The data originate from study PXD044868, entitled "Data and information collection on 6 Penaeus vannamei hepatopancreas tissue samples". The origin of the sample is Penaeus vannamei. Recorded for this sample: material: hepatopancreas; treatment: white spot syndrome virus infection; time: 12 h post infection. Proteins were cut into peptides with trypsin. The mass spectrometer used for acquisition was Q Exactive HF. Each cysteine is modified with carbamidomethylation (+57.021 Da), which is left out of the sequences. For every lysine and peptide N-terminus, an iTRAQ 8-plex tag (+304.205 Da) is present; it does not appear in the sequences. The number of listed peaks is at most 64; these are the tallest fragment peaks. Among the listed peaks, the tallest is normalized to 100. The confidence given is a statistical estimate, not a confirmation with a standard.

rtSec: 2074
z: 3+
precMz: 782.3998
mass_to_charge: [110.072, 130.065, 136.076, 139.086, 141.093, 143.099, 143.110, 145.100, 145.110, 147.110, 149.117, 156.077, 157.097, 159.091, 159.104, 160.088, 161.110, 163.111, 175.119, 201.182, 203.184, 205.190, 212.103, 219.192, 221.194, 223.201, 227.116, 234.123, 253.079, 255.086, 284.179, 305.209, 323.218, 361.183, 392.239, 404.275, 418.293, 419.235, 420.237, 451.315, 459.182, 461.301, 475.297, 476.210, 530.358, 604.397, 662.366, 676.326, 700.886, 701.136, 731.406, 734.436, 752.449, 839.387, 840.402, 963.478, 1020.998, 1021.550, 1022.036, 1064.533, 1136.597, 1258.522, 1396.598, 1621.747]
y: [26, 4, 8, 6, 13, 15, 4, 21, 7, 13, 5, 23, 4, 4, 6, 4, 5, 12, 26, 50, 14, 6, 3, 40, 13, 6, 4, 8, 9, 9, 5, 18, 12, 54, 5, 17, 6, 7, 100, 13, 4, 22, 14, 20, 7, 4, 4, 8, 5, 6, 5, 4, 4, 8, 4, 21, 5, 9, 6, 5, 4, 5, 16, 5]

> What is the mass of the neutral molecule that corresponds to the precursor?
First m/z − 1.00728, then × 3: 2344.178 Da.

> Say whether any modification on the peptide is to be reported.
Yes, this peptide has deamidation on N11.

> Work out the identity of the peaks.
y1 +R at 175.119, y3 +GE at 361.183, y4 +N[Deamidated] at 476.210, y6 +SI at 676.326, y7 +Y at 839.387, y11 at 1396.598, y13++ +PK at 963.478, b1 +D at 420.237, b3++ +PK at 475.297, y4-NH3 at 459.182, imm Y at 136.076, imm W at 159.091

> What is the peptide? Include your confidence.
DPKPNCWYSIN[Deamidated]GER
Estimated probability: 99%